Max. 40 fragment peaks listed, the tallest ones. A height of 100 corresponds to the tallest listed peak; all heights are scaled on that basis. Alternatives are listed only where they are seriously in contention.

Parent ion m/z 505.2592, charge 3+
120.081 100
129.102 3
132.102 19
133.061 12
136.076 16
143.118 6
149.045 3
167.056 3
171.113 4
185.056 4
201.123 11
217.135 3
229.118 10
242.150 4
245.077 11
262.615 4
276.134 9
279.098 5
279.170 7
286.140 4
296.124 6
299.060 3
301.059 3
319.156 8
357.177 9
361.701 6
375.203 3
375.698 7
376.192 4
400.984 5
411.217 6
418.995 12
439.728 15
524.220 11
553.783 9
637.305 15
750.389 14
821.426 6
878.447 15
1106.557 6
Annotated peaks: 132.102 = y1, 279.170 = y2, 524.220 = b4, 262.615 = b4++, 637.305 = b5, 319.156 = b5++, 750.389 = b6, 375.698 = b6++, 821.426 = b7, 411.217 = b7++, 878.447 = b8, 439.728 = b8++, 1106.557 = b10, 553.783 = b10++, 143.118 = internal GI-CO, 171.113 = internal GI, 201.123 = internal DL-CO, 229.118 = internal DL, 242.150 = internal IAG, 245.077 = internal DE, 286.140 = internal GID, 357.177 = internal AGID, 120.081 = imm. F
Leading candidate: DRHDLIAGIDEFL
Chance of being right: 99%
PTMs: none
Theoretical neutral mass: 1512.7573 Da
Explained intensity: 75%
Source protein: Electrogenic sodium bicarbonate cotransporter 1 (Slc4a4, O88343)
Precursor neutral mass: 1512.756 Da

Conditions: The sample was taken from Mus musculus. Kidney mitochondrial membranes (20 µg) digested with trypsin in 0.5% deoxycholate for 48 h; deoxycholate removed by ethyl acetate extraction; nano C18 reverse-phase LC, 84 min gradient; Q Exactive Plus, HCD top-10 DDA, label-free. Recorded for this sample: material: kidney mitochondrial membranes; genotype: Ndufs4 knockout (-/-); health: Leigh syndrome model; time: age 4-5 weeks. Peptides were generated by digestion with trypsin. Tandem mass spectra were obtained by HCD.